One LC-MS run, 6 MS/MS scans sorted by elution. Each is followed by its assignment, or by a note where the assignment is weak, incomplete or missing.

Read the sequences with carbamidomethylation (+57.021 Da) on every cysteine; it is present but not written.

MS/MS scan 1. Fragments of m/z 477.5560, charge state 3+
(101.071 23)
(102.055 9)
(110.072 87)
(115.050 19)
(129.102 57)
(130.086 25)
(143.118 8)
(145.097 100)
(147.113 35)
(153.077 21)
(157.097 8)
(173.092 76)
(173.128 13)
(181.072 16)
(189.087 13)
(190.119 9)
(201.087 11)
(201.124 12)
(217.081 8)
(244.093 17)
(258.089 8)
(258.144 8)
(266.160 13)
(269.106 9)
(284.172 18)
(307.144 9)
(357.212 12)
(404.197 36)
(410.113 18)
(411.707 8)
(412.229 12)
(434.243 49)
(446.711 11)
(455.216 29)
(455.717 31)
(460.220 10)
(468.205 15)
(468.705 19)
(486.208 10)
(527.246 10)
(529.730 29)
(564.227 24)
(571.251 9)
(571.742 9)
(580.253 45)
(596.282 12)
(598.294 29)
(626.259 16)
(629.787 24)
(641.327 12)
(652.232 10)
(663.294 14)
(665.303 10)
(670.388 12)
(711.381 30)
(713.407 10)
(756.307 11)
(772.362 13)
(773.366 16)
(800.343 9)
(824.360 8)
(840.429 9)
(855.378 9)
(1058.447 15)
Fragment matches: 147.113 (y(1) +K) | 307.144 (y(2) +C) | 404.197 (y(3) +P) | 564.227 (y(4) +C) | 663.294 (y(5) +V) | 486.208 (y(8)(2+) +GNH) | 1058.447 (y(9) +S) | 529.730 (y(9)(2+)) | 580.253 (y(10)(2+) +T) | 629.787 (y(11)(2+) +V) | 665.303 (y(12)(2+) +A) | 173.092 (b(2) +TA) | 129.102 (y(1)-18) | 130.086 (y(1)-17) | 571.251 (y(10)-18(2+)) | 571.742 (y(10)-17(2+)) | 145.097 (a(2)) | 173.128 (internal VT-28) | 189.087 (internal TS) | 201.124 (internal VT) | 258.089 (internal CP) | 110.072 (imm(H))
Proposed peptide: TAVTSGNHVCPCK
Est. probability: 99%
Protein's organism: Homo sapiens; Stretches of unproven order: G6-H8

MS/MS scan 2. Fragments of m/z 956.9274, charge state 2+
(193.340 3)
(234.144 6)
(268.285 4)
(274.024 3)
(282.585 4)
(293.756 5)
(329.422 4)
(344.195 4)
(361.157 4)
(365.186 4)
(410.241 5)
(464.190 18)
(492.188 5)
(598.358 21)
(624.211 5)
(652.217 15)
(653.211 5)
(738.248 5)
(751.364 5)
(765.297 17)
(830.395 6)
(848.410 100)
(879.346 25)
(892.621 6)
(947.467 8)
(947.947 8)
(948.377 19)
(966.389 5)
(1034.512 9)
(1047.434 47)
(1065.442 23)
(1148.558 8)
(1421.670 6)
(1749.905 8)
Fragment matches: 234.144 (y(2) +SK) | 751.364 (y(8)) | 848.410 (y(9) +P) | 947.467 (y(10) +V) | 1034.512 (y(11) +S) | 1148.558 (y(12) +N) | 1421.670 (y(14) +CL) | 492.188 (b(4)) | 652.217 (b(5) +C) | 765.297 (b(6) +L) | 879.346 (b(7) +N) | 966.389 (b(8) +S) | 1065.442 (b(9) +V) | 344.195 (y(3)-18) | 830.395 (y(9)-18) | 948.377 (b(8)-18) | 1047.434 (b(9)-18) | 464.190 (a(4))
Proposed peptide: [Gln->pyro-Glu]-QQDHCLNSVPSGSSAQSK
Est. probability: 90%
Protein's organism: Homo sapiens; Stretches of unproven order: Q1-H4, S11-Q16, S17-K18

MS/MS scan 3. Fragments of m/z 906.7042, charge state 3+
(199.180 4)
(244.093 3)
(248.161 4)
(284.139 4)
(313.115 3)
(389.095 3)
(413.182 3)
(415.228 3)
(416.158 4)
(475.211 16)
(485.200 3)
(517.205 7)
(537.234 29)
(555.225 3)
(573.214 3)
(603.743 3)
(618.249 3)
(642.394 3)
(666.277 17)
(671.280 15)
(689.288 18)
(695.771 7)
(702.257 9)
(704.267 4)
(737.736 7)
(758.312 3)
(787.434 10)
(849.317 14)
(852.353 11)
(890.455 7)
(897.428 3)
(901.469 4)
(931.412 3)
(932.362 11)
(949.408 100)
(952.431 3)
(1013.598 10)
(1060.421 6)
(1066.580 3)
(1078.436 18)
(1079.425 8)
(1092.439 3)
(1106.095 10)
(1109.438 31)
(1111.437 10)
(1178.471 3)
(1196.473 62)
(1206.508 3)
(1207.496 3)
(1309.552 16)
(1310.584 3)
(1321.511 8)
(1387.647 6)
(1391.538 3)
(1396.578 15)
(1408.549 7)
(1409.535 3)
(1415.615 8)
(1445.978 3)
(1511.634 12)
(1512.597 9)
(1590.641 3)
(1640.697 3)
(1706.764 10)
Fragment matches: 248.161 (y(2) +TK) | 537.234 (y(4) +CE) | 666.277 (y(5) +E) | 852.353 (y(6) +W) | 949.408 (y(7) +P) | 475.211 (y(7)(2+)) | 1109.438 (y(8) +C) | 555.225 (y(8)(2+)) | 1196.473 (y(9) +S) | 1309.552 (y(10) +L) | 1396.578 (y(11) +S) | 1511.634 (y(12) +D) | 416.158 (b(3) +YDH) | 517.205 (b(4) +T) | 618.249 (b(5) +T) | 689.288 (b(6) +A) | 849.317 (b(7) +C) | 1078.436 (b(9) +TQ) | 603.743 (b(10)(2+) +Q) | 1321.511 (b(11) +D) | 1408.549 (b(12) +S) | 931.412 (y(7)-18) | 1178.471 (y(9)-18) | 1092.439 (y(18)-17(2+)) | 671.280 (b(6)-18) | 932.362 (b(8)-18) | 1060.421 (b(9)-18) | 1391.538 (b(12)-17) | 695.771 (b(12)-18(2+)) | 1590.641 (b(14)-18) | 244.093 (internal QD) | 284.139 (internal PW) | 413.182 (internal PWE) | 573.214 (internal CPWE) | 702.257 (internal PWECE)
Proposed peptide: YDHTTACTQQDSLSCPWECETK via the M+1 peak
Est. probability: 90%
Protein's organism: Homo sapiens; Stretches of unproven order: Y1-H3, T8-Q9, C19-E20, T21-K22

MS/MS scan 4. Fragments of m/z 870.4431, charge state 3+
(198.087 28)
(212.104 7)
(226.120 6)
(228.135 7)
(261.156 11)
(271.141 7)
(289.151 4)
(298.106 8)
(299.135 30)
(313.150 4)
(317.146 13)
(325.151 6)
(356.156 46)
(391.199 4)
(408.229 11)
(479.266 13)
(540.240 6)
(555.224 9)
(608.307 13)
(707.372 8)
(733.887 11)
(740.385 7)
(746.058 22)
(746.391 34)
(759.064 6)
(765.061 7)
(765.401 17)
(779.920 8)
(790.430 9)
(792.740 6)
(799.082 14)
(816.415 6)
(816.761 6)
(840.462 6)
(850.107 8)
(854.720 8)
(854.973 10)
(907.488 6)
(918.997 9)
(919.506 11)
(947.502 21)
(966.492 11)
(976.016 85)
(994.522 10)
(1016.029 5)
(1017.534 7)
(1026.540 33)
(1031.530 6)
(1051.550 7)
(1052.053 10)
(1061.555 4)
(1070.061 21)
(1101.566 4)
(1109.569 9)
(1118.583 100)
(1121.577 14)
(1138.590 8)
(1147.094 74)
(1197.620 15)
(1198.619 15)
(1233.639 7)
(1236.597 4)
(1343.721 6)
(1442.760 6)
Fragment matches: 261.156 (y(2) +NK) | 408.229 (y(3) +F) | 479.266 (y(4) +A) | 608.307 (y(5) +E) | 707.372 (y(6) +V) | 907.488 (y(8) +SL) | 994.522 (y(9) +S) | 733.887 (y(13)(2+)) | 790.430 (y(14)(2+) +I) | 918.997 (y(17)(2+) +GTV) | 947.502 (y(18)(2+) +G) | 976.016 (y(19)(2+) +G) | 1026.540 (y(20)(2+) +T) | 1070.061 (y(21)(2+) +S) | 1118.583 (y(22)(2+) +P) | 1147.094 (y(23)(2+) +G) | 765.061 (y(23)(3+)) | 1197.620 (y(24)(2+) +T) | 317.146 (b(3) +[Carbamyl]-TAT) | 1101.566 (b(23)(2+)) | 391.199 (y(3)-17) | 1017.534 (y(20)-18(2+)) | 1061.555 (y(21)-17(2+)) | 1109.569 (y(22)-18(2+)) | 1138.590 (y(23)-17(2+)) | 198.087 (b(2)-18) | 299.135 (b(3)-18) | 356.156 (b(4)-18) | 540.240 (b(6)-18) | 289.151 (a(3)) | 765.401 (y(23)(3+) isotope) | 919.506 (y(17)(2+) isotope)
Proposed peptide: [Carbamyl]-TATGPSTGGGTVISRTQSSLVEAFNK
Est. probability: 99%
Protein's organism: Homo sapiens; Stretches of unproven order: T1-A2, G10-V12, S14-Q17, S19-L20, N25-K26

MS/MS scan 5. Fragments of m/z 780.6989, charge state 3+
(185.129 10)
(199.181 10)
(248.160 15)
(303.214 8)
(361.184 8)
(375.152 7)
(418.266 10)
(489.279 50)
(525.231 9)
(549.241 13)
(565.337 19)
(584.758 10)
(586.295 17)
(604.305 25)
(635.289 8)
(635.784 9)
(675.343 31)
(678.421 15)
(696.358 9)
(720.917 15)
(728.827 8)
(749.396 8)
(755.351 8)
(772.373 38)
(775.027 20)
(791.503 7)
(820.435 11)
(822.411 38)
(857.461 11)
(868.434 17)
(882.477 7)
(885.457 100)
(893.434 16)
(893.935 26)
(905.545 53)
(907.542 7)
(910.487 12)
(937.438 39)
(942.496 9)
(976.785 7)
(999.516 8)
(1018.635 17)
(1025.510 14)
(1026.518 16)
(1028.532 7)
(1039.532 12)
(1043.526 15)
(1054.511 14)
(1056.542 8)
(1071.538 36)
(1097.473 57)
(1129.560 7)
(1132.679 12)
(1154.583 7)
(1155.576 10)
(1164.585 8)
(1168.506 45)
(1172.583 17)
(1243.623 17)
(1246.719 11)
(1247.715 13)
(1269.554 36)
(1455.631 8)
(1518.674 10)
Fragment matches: 303.214 (y(2) +RK) | 489.279 (y(4) +GE) | 604.305 (y(5) +D) | 675.343 (y(6) +A) | 822.411 (y(7) +F) | 937.438 (y(8) +D) | 1097.473 (y(9) +C) | 549.241 (y(9)(2+)) | 1168.506 (y(10) +A) | 584.758 (y(10)(2+)) | 1269.554 (y(11) +T) | 1455.631 (y(12) +W) | 586.295 (b(5)) | 772.373 (b(6) +W) | 885.457 (b(7) +L) | 1071.538 (b(8) +W) | 1172.583 (b(9) +T) | 1243.623 (b(10) +A) | 1518.674 (b(12) +CD) | 755.351 (b(6)-17) | 868.434 (b(7)-17) | 1054.511 (b(8)-17) | 1154.583 (b(9)-18) | 857.461 (a(7)) | 775.027 (precursor-17(3+))
Proposed peptide: [Carbamyl]-GTERVWLWTACDFADGERK
Est. probability: 99%
Protein's organism: Homo sapiens; Stretches of unproven order: G1-V5, G16-E17, R18-K19

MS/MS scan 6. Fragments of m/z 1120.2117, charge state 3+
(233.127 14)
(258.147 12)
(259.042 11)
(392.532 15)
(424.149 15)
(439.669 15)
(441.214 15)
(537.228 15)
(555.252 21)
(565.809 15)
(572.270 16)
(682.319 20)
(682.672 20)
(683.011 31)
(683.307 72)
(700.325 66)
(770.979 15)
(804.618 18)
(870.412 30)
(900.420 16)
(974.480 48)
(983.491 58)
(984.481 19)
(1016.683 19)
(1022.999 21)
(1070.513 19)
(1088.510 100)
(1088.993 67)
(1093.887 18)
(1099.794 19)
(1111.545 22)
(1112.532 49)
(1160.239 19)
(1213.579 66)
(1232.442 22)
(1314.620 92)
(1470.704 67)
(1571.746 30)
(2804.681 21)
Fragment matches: 441.214 (y(3) +YMK) | 870.412 (y(7)) | 983.491 (y(8) +L) | 1112.532 (y(9) +E) | 1213.579 (y(10) +T) | 1314.620 (y(11) +T) | 1470.704 (y(13) +GV) | 1571.746 (y(14) +T) | 572.270 (b(6)) | 700.325 (b(7) +Q) | 555.252 (b(6)-17) | 682.319 (b(7)-18) | 683.307 (b(7)-17) | 258.147 (internal TGV)
Proposed peptide: DGTANLQPQTLDTNGFLTGVTTELNDTVYMK via the M+1 peak
Est. probability: 60%
Other candidates: DGTANLQPQTLDTN[Deamidated]GFLTGVTTELNDTVYMK, probability 25%
The extra dalton could be deamidation or an isotope peak.
Protein's organism: Homo sapiens

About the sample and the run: Taxonomy: Homo sapiens. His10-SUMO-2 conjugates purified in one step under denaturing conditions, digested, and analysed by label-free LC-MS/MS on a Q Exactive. Experimental condition: strain: U2OS; treatment: untreated; time: 0 h; extract: His10-SUMO-2 conjugate purification (denaturing). enzyme=trypsin. Fragmentation technique: HCD.